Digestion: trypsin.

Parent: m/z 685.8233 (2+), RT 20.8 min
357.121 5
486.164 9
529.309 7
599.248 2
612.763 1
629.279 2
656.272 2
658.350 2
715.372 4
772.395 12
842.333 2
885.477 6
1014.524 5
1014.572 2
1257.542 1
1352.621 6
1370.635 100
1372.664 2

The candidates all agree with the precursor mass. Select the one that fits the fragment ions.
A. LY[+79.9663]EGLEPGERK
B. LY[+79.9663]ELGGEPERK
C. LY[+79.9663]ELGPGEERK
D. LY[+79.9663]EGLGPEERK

B fits best.

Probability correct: 99%
Annotation:
b2 357.121
b3 486.164
y4 529.309
b4 599.248
b10²⁺ 612.763
y10²⁺ 629.279
b5 656.272
y5 658.350
y6 715.372
y7 772.395
b7 842.333
y8 885.477
y9 1014.524
y10 1257.542
parent 1370.635